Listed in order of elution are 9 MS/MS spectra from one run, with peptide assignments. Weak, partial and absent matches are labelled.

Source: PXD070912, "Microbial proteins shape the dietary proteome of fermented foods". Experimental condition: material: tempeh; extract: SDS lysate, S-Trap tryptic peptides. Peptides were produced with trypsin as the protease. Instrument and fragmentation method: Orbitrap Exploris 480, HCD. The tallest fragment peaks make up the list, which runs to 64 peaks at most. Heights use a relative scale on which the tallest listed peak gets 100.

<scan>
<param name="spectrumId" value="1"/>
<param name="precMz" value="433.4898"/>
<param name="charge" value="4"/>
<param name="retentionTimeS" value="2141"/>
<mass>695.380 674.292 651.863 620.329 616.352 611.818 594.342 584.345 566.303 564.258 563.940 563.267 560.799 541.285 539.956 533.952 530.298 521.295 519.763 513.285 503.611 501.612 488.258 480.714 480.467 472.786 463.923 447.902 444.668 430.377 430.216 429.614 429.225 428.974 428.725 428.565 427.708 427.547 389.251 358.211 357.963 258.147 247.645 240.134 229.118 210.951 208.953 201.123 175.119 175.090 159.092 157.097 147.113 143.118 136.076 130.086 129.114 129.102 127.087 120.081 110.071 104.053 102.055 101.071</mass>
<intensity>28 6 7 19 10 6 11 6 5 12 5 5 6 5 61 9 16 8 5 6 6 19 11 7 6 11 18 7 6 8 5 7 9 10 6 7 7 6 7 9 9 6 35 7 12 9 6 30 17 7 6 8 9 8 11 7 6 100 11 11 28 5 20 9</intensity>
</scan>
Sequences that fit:
#1 IDLSDKDISKKNQAR - very high, 99%
Mods: none
Calculated mass: 1729.9323 Da
Bonds covered: 10 of 14
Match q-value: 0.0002
Order not fixed by the main ion series: I8-K10, N12-A14
Peak annotations: y14^3+ (539.956), a2 (201.123), y12^2+ (695.380), y13^3+ (501.612), y12^3+ (463.923), y1 (175.119), y9^2+ (530.298), b2 (229.118), y4 (488.258), y10^2+ (594.342), y8^2+ (472.786), y5 (616.352), imm(Q) (101.071), y9-H2O^2+ (521.295), y11^2+ (651.863), imm(R) (129.114)

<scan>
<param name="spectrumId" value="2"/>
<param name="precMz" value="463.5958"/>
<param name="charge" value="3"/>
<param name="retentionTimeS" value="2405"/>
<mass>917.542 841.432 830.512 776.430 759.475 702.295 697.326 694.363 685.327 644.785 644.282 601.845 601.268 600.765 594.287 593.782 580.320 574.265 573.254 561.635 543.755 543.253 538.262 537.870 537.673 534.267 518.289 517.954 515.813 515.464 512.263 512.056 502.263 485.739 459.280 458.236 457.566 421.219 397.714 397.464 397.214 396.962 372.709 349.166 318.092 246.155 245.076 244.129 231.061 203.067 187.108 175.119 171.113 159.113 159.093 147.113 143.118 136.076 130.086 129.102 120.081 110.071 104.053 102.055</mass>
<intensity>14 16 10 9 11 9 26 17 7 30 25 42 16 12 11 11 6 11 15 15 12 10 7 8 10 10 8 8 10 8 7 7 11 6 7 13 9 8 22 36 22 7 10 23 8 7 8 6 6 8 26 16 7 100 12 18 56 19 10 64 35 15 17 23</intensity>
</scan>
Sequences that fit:
#1 SVGDLSAADLKGKK - very high, 99%
Mods: none
Calculated mass: 1387.7671 Da
Bonds covered: 7 of 13
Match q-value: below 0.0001
Order not fixed by the main ion series: S1-V2, A8-K13
Peak annotations: a2 (159.113), y1-H2O (129.102), y12^2+ (601.845), b2 (187.108), y1 (147.113), y9 (917.542), y7 (759.475), y8 (830.512), y1-NH3 (130.086), y10^2+ (515.813), y9^2+ (459.280), b3 (244.129)

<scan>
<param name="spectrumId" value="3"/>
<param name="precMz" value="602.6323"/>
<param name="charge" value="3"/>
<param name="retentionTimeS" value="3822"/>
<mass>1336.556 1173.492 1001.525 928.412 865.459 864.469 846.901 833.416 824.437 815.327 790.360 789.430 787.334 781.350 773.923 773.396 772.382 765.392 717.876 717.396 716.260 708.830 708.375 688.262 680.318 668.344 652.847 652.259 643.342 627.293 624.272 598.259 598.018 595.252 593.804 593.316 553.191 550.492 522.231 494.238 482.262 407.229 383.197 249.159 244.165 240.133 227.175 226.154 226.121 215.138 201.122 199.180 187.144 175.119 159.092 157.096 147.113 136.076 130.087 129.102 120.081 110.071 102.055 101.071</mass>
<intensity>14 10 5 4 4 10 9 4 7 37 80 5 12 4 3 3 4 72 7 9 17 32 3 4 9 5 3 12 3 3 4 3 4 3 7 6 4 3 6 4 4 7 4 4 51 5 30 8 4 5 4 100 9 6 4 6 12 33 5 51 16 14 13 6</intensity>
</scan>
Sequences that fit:
#1 IIYGGGDEHVPGGFYPK - very high, 99%
Mods: none
Calculated mass: 1804.8784 Da
Bonds covered: 10 of 16
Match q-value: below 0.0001
Order not fixed by the main ion series: G5-E8, H9-V10, G12-F14
Peak annotations: a2 (199.180), y15^2+ (790.360), y7 (765.392), y2 (244.165), y1-H2O (129.102), imm(Y) (136.076), y14^2+ (708.830), b2 (227.175), imm(F) (120.081), imm(H) (110.071), imm(E) (102.055), y1 (147.113), y13^2+ (680.318), y16^2+ (846.901), y2-H2O (226.154), y3 (407.229), internal PGGFY (522.231), y9 (1001.525), y6 (668.344), y1-NH3 (130.087), y15-H2O^2+ (781.350), y7^2+ (383.197)

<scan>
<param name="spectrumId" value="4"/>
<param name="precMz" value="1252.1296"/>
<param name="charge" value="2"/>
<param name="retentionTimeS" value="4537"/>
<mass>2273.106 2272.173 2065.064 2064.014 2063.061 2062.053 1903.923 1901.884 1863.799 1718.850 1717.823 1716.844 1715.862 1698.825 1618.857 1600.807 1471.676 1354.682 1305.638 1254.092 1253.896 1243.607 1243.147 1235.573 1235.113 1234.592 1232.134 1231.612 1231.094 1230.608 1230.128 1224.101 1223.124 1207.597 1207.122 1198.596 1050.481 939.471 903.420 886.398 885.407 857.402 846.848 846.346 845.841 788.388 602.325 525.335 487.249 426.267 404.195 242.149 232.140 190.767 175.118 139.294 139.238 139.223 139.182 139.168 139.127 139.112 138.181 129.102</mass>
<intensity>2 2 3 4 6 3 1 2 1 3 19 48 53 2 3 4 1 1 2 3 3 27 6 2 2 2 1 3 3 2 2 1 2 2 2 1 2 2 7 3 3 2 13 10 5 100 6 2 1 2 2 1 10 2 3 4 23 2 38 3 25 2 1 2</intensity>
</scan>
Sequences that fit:
#1 ALIQVVNC(cam)NGERVFDGELQEGR - high, 90%
Mods: carbamidomethylation on C8
Calculated mass: 2502.2285 Da
Bonds covered: 10 of 21
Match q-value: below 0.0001
Order not fixed by the main ion series: A1-Q4, V6-E11, G16-E17, L18-E20
Peak annotations: y7 (788.388), b15 (1715.862), precursor-NH3^2+ (1243.607), y2 (232.140), y8 (903.420), y5 (602.325), b14 (1600.807), y8-H2O (885.407), y1 (175.118), y8-NH3 (886.398), y11 (1305.638), b4 (426.267), b15-NH3 (1698.825), y9 (1050.481), y21-H2O^2+ (1207.597), b5 (525.335), b17 (1901.884), b12 (1354.682), b11 (1198.596), internal IQ (242.149)

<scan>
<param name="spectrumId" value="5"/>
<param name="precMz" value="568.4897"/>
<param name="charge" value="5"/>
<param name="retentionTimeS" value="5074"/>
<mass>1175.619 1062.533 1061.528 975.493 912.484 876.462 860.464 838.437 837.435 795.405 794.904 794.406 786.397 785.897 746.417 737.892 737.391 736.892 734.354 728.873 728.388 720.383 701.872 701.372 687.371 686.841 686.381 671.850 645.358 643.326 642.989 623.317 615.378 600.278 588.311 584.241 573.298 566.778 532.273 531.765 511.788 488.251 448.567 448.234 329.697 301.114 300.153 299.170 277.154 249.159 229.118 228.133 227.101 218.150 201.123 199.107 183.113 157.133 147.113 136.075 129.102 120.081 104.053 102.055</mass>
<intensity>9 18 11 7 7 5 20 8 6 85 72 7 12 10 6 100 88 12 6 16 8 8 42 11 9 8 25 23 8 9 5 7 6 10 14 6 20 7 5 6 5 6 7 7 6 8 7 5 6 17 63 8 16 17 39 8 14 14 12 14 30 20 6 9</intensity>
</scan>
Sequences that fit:
#1 SSRLEIPEPEMINPLADYWKQHGK - high, 90%
Mods: none
Calculated mass: 2837.4170 Da
Bonds covered: 9 of 23
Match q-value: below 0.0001
Order not fixed by the main ion series: S1-E5, P7-E8, P9-I12, D17-G23
Peak annotations: y1-H2O (129.102), b6 (686.381), y11^2+ (671.850), b5 (573.298), y12^2+ (728.873), imm(Y) (136.075), y1 (147.113), y8 (1061.528), y16^3+ M+1 (643.326), imm(E) (102.055), b8 (912.484), y11^3+ M+1 (448.567), y9^2+ (566.778), y10^2+ (623.317), y11^3+ (448.234), imm(M) (104.053), y16^3+ (642.989)

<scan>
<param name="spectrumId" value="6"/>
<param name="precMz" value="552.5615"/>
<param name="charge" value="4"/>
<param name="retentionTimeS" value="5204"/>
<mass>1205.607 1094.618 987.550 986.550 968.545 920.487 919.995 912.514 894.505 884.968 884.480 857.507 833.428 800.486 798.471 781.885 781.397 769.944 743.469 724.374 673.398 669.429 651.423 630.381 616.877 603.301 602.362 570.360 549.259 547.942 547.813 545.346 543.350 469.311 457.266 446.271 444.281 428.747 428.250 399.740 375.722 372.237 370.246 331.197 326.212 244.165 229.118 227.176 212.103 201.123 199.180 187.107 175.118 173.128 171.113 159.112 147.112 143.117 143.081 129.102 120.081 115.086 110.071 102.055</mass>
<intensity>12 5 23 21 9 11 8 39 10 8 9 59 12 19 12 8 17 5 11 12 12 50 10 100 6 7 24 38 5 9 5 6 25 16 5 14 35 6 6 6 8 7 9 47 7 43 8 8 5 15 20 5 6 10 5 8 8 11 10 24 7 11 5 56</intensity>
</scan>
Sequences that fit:
#1 IIAAADDFGTPLKDALVAHLR - high, 90%
Mods: none
Calculated mass: 2206.2110 Da
Bonds covered: 6 of 20
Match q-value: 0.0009
Order not fixed by the main ion series: D6-T10, P11-K13, D14-L20
Peak annotations: a2 (199.180), y8 (894.505), y16^2+ (884.480), y17^2+ (919.995), b2 (227.176), imm(F) (120.081), y1 (175.118), y11^2+ (616.877), imm(H) (110.071)
Probably co-isolated: KQIVTVEGGLSVISPK, 3+, precursor 552.33. Ions: y1 (147.112), y2 (244.165), y3 (331.197), b3 (370.246), y4 (444.281), b4 (469.311), y5 (543.350), b5 (570.360), y6 (630.381), b6 (669.429), y7 (743.469), b7 (798.471), y8 (800.486), y9 (857.507), b9 (912.514), y10 (986.550)

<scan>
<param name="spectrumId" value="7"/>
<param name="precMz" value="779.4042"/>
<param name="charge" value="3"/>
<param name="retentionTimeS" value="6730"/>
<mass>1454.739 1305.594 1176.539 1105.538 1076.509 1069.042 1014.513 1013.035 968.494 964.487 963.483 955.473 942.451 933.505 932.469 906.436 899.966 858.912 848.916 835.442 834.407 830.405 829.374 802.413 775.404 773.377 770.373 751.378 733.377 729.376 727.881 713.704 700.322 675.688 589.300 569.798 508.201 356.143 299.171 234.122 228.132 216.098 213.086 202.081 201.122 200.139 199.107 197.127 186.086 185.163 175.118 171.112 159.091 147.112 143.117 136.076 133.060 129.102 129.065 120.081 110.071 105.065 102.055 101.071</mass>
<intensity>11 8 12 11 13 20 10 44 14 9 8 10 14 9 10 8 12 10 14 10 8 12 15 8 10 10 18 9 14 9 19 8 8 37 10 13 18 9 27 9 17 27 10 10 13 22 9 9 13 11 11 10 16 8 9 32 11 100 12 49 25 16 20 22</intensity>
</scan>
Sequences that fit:
#1 AKSDALFKAVEAYLLAHPDYN - high, 90%
Mods: none
Calculated mass: 2335.1848 Da
Bonds covered: 10 of 20
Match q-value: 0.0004
Order not fixed by the main ion series: A1-K2, S3-A5, L6-F7, K8-V10, L15-H17, P18-Y20
Peak annotations: imm(F) (120.081), imm(Y) (136.076), imm(H) (110.071), b2 (200.139), y19^2+ (1069.042), imm(E) (102.055), y4 (508.201), y7 (829.374), b7 (733.377), y8 (942.451), y10 (1176.539), y9 (1105.538), y1 (133.060), y16^2+ (932.469), y14^2+ (802.413), y11 (1305.594)

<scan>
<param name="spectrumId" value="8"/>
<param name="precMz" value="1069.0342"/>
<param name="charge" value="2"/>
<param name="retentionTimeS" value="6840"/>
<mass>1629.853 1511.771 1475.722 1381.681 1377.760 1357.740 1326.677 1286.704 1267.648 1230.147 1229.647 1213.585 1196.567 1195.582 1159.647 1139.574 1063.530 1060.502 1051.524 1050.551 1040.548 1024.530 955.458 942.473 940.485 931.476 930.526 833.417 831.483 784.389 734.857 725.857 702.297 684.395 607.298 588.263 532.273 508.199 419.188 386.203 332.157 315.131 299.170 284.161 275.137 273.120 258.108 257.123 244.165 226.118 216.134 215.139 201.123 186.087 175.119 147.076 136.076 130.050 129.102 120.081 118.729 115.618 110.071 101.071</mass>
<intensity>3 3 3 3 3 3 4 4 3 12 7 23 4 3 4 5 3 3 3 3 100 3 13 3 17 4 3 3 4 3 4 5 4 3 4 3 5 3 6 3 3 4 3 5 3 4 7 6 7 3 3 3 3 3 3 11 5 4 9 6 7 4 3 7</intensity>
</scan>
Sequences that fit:
#1 SDALFKAVEAYLLAHPDYN - low, 60%
Peak annotations: imm(F) (120.081), imm(Y) (136.076), b11 (1195.582), y13 (1475.722), precursor-NH3^2+ (1060.502), y4 (508.199), imm(H) (110.071), y8 (942.473), b15 (1629.853)

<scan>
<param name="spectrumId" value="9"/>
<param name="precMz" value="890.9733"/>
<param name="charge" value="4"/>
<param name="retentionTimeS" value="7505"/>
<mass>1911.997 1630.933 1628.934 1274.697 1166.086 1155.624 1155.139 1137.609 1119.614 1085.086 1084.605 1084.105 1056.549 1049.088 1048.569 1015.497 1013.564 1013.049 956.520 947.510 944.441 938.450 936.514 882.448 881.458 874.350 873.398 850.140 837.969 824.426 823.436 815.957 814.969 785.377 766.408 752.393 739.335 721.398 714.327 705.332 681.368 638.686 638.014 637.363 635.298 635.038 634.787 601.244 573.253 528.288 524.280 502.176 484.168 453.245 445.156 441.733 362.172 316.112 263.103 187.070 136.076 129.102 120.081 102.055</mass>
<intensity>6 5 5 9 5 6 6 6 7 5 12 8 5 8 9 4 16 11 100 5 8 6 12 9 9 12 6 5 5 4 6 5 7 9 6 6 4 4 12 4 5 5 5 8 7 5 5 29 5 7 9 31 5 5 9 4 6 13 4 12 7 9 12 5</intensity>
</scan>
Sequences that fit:
#1 (ac)-SGEEGVIAVEPAAAAAAIPGEPMDIMTALQLVLRK - high, 90%
Mods: acetylation on the N-terminus
Calculated mass: 3559.8630 Da
Bonds covered: 15 of 34
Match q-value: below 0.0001
Order not fixed by the main ion series: S1-G2, V9-E10, P11-A13, P19-E21, P22-K35
Peak annotations: y17^2+ (956.520), b5 (502.176), b6 (601.244), b3 (316.112), y20^2+ M+1 (1084.605), b7 (714.327), b2 (187.070), y18^2+ (1013.049), b8 (785.377), y19^2+ (1048.569), b4 (445.156), y25^2+ (1274.697), y1-H2O (129.102), y20^2+ (1084.105), y14^2+ (814.969), y21^2+ (1119.614), y22^2+ (1155.139), internal PAAAAA (453.245), b5-H2O (484.168), a1 (102.055), y17-H2O^2+ (947.510), y14 (1628.934), a6 (573.253), y25^3+ (850.140), y17^3+ (638.014)